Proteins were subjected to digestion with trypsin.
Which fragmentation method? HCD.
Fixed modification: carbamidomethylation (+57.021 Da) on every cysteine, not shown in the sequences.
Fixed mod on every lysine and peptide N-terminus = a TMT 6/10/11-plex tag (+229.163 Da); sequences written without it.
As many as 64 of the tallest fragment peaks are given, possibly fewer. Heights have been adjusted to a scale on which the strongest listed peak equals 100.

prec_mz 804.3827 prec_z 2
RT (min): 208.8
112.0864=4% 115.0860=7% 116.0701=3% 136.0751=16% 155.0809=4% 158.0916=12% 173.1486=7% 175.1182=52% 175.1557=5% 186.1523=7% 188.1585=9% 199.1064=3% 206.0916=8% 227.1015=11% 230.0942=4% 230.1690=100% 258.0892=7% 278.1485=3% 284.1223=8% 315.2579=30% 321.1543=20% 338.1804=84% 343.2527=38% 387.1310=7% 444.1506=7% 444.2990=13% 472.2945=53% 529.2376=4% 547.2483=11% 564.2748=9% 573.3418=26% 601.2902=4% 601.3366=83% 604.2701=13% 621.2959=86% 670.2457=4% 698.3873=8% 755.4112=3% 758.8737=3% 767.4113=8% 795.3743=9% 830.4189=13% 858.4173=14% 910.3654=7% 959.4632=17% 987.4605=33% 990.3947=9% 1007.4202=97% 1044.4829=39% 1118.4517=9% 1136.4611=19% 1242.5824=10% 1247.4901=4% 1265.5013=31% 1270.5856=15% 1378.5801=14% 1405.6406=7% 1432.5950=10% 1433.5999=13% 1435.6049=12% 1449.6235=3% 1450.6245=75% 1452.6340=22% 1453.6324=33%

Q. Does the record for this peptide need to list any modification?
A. Nope.

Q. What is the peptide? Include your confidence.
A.
- LEEPCEGPEYR (confidence 0.99)

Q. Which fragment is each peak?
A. 112.0864: R-NH3 immonium, 136.0751: Y immonium, 155.0809: internal-GP, 158.0916: y1-NH3, 175.1182: y1, 199.1064: internal-EP-CO, 227.1015: internal-EP, 230.0942: internal-PC-CO, 230.1690: intact tag, 258.0892: internal-PC, 284.1223: internal-EGP, 315.2579: a1, 321.1543: y2-NH3, 338.1804: y2, 343.2527: b1, 387.1310: internal-EPC, 444.1506: internal-PCEG, 444.2990: a2, 472.2945: b2, 547.2483: y4-NH3, 564.2748: y4, 573.3418: a3, 601.3366: b3, 604.2701: y5-NH3, 621.2959: y5, 670.2457: internal-PCEGPE, 698.3873: b4, 795.3743: prec-H2O 2+, 830.4189: a5, 858.4173: b5, 910.3654: y7, 959.4632: a6, 987.4605: b6, 990.3947: y8-NH3, 1007.4202: y8, 1044.4829: b7, 1118.4517: y9-H2O, 1136.4611: y9, 1242.5824: a9, 1247.4901: y10-H2O, 1265.5013: y10, 1270.5856: b9

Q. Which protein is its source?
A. PAS domain-containing protein (CHLRE_08g362050v5, A0A2K3DGK9), residues 2553 to 2563.

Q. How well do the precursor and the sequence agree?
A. Using the theoretical m/z of 804.3823, one obtains an error of +0.5 ppm.

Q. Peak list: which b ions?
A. b1, b2, b3, b4, b5, b6, b7 and b9.